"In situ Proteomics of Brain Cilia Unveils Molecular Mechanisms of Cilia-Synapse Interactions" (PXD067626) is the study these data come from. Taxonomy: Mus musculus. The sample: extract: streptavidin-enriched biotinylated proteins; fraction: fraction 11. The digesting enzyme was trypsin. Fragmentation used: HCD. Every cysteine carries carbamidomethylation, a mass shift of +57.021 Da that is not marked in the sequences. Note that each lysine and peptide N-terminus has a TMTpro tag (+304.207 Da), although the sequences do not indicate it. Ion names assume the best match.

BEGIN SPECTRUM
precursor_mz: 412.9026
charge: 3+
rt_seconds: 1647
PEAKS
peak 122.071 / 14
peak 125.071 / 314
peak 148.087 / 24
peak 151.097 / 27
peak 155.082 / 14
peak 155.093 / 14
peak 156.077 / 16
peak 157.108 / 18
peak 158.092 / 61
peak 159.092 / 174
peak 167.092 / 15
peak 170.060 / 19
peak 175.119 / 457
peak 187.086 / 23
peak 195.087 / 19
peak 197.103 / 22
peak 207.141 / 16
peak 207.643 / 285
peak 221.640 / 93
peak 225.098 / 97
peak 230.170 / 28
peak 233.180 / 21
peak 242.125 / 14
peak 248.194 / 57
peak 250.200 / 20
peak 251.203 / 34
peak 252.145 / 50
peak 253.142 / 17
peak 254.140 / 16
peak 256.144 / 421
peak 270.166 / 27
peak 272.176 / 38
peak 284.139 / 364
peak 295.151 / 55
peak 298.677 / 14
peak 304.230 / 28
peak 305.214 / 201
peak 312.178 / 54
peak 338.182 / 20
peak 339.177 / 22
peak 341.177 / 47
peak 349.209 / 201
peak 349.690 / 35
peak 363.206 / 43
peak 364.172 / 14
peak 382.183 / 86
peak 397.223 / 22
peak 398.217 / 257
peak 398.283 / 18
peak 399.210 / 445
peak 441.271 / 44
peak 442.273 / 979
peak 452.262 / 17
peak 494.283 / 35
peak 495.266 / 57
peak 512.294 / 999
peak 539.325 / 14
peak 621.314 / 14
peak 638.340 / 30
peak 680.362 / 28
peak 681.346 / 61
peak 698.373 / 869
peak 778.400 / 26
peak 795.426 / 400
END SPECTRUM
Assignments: {"y4": 512.294, "b1": 442.273, "y5": 698.373, "y1": 175.119, "y3": 399.210, "internal PW-CO": 256.144, "y6": 795.426, "internal PW": 284.139, "y6++": 398.217, "whole tag": 305.214, "imm W": 159.092, "internal SH": 225.098, "b1++": 221.640, "y3-NH3": 382.183, "y1-NH3": 158.092, "y5-NH3": 681.346, "y4-NH3": 495.266, "y2-NH3": 295.151, "y2": 312.178, "y5-NH3++": 341.177, "b3++": 363.206, "y4-H2O": 494.283, "y5++": 349.690, "y5-H2O": 680.362, "b2++": 270.166, "y6-NH3": 778.400, "internal SH-CO": 197.103, "internal PWI": 397.223, "internal ISH": 338.182, "y1-H2O": 157.108, "b2": 539.325, "internal PWISH": 621.314}
Proposed peptide: HPWISHR (high)
PTMs: only the fixed ones
Calculated monoisotopic mass: 1235.6848 Da
Matched intensity: 81%
Cleavages seen: 6 of 6
Residues the ladder does not order: none